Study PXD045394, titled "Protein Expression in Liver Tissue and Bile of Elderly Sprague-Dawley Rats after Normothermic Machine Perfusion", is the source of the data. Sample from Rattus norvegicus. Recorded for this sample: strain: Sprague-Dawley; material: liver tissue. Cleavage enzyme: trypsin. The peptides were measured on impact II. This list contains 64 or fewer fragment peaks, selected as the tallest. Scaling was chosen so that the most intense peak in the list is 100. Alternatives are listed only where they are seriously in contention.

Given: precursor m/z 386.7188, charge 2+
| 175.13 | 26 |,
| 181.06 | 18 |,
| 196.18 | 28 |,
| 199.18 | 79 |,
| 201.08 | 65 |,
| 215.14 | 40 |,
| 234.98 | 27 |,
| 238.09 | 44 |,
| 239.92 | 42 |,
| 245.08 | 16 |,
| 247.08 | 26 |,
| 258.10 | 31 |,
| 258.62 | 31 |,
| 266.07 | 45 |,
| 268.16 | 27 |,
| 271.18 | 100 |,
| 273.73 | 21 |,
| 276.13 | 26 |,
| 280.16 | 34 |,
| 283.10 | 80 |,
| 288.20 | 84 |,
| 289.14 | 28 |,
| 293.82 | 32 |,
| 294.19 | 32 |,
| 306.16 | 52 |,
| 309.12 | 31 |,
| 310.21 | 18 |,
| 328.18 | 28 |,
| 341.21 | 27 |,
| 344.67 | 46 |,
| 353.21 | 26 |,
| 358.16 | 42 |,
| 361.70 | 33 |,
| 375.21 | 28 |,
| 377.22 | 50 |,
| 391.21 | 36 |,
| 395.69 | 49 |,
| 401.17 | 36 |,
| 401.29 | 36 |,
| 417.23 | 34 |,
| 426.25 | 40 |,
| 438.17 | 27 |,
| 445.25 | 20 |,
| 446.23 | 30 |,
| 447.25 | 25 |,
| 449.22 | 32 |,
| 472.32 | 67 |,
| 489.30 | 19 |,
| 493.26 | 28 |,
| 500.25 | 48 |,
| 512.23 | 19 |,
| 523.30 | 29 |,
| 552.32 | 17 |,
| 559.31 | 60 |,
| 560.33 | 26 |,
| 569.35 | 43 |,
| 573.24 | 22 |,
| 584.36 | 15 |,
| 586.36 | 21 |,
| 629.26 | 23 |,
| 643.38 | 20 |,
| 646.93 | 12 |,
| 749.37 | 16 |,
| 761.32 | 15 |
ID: EGNIAIR
Match probability: 0.40
Could also be: EGNALLR, 0.30
The fragments do not clearly separate these candidates.
Assigned peaks (best match): y2-NH3 at 271.18, b3-H2O at 283.10, y2 at 288.20, y4 at 472.32, y5-NH3 at 569.35, y5 at 586.36, y6 at 643.38